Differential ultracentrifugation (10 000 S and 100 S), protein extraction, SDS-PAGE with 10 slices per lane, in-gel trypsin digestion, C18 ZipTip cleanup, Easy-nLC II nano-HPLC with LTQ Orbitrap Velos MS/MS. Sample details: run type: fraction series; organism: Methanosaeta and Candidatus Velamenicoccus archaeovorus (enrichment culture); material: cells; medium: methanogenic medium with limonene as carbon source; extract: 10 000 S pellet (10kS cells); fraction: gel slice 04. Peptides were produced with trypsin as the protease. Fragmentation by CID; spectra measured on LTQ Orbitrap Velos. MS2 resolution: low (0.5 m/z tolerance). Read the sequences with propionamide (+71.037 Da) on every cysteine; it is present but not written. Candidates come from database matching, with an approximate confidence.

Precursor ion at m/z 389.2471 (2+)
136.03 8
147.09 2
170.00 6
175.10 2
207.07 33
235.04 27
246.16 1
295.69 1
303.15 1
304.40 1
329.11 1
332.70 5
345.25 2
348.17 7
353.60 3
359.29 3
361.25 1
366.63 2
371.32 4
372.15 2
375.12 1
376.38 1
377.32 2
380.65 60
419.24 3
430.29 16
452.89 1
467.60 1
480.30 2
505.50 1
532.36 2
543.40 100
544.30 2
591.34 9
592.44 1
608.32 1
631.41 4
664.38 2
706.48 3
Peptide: AYLALVK (confidence 99%)
Error: +0.0 ppm
Matched intensity: 83%
Cleavages seen: 5 of 6
Precursor neutral mass: 776.480 Da
Marked peaks: {"543.40": "y5", "380.65": "p-H2O^2", "207.07": "a2", "235.04": "b2", "430.29": "y4", "136.03": "imm Y", "348.17": "b3", "631.41": "b6", "706.48": "y6", "359.29": "y3", "419.24": "b4", "353.60": "y6^2", "544.30": "y5 13C"}